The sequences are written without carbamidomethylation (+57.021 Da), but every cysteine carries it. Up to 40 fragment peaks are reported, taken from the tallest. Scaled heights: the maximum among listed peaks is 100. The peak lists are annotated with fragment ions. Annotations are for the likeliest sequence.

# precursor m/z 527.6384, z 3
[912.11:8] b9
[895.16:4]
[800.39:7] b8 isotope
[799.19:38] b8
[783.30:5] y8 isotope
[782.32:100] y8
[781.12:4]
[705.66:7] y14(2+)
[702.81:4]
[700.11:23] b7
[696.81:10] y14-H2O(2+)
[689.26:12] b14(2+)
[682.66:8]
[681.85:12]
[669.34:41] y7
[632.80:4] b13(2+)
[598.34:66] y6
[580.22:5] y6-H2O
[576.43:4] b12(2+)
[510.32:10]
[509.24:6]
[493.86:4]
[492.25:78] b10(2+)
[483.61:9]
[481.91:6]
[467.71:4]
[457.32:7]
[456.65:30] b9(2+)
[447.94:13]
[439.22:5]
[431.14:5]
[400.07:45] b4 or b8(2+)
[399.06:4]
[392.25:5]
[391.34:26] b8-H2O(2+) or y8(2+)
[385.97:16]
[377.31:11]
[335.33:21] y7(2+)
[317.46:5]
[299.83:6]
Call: AVDNVNSVIAPALIGK (0.90)
PTMs: none; Mass error: +0.0 ppm; Matched intensity: 78%; Cleavages seen: 8 of 15; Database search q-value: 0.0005

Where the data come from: The sample derives from Oryza sativa. The sample: material: undifferentiated cultured cells; extract: tryptic digest; fraction: SCX fraction 1. Proteins were subjected to digestion with trypsin. The mass spectrometer used for acquisition was LTQ Orbitrap. Fragment tolerance: 0.5 m/z.